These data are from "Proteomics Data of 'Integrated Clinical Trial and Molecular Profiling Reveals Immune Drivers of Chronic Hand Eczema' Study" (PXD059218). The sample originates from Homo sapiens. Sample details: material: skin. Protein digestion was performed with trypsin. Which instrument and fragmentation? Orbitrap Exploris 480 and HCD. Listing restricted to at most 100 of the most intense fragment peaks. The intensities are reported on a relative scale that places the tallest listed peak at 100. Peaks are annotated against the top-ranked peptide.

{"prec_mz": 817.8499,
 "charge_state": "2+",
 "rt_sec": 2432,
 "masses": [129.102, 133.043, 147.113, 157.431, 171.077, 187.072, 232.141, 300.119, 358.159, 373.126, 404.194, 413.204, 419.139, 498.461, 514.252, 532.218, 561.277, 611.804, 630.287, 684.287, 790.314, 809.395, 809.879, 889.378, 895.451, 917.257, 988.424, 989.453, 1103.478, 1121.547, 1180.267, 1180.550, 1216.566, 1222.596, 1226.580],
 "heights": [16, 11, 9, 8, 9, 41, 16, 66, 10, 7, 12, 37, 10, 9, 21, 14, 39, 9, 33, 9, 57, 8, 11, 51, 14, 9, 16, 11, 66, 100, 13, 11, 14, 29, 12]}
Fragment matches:
mz,ion
232.141,y2 +GR
404.194,y4 +GD
630.287,y6 +PE
790.314,y7 +C[+57.0215]
889.378,y8 +V
1103.478,y10 +DV
1216.566,y11 +I
419.139,b4
532.218,b5 +I
133.043,immonium C(cam)
Best candidate: GSC[+57.0215]NIDVVC[+57.0215]PEGDGR [0.99]
Mods: carbamidomethylation on C3 and carbamidomethylation on C9 | Elemental formula: C63H103N21O26S2 | Monoisotopic mass: 1633.6825 Da | Share of listed intensity explained: 35% | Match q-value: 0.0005 | From protein: Protease 1 (P15636) | Position in protein: 209-223 | Taxon: Achromobacter lyticus | Peptide ends: one end was not made by the enzyme | Residues whose order the peaks leave open: G1-N4, D6-V7, P10-E11, G12-D13, G14-R15